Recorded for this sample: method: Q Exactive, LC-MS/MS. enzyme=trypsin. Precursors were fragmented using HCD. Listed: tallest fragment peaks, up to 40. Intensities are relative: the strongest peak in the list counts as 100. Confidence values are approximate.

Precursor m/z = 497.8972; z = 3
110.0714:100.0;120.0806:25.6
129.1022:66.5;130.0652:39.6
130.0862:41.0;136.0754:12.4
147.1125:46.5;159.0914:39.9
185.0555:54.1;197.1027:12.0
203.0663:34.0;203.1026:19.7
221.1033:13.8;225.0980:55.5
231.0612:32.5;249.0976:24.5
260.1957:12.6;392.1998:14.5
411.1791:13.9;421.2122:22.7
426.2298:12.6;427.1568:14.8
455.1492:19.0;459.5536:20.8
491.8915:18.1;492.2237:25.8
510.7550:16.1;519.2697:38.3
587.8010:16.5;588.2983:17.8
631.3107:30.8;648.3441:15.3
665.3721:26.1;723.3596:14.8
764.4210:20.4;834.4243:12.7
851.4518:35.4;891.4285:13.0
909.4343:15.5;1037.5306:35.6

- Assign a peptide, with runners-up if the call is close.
  * DDSHWWSRFQK [0.99]

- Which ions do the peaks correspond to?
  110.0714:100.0 imm H;120.0806:25.6 imm F
129.1022:66.5 y1-H2O;130.0652:39.6 unassigned
130.0862:41.0 y1-NH3;136.0754:12.4 unassigned
147.1125:46.5 y1;159.0914:39.9 imm W
185.0555:54.1 unassigned;197.1027:12.0 int(SH-CO)
203.0663:34.0 a2;203.1026:19.7 unassigned
221.1033:13.8 unassigned;225.0980:55.5 int(SH)
231.0612:32.5 b2;249.0976:24.5 unassigned
260.1957:12.6 unassigned;392.1998:14.5 y8^3
411.1791:13.9 int(SHW);421.2122:22.7 y9^3
426.2298:12.6 y6^2;427.1568:14.8 a4
455.1492:19.0 b4;459.5536:20.8 y10^3
491.8915:18.1 parent-H2O^3;492.2237:25.8 parent-NH3^3
510.7550:16.1 y7-NH3^2;519.2697:38.3 y7^2
587.8010:16.5 y8^2;588.2983:17.8 y8^2 M+1
631.3107:30.8 y9^2;648.3441:15.3 y5-NH3
665.3721:26.1 y5;723.3596:14.8 unassigned
764.4210:20.4 unassigned;834.4243:12.7 y6-NH3
851.4518:35.4 y6;891.4285:13.0 unassigned
909.4343:15.5 unassigned;1037.5306:35.6 y7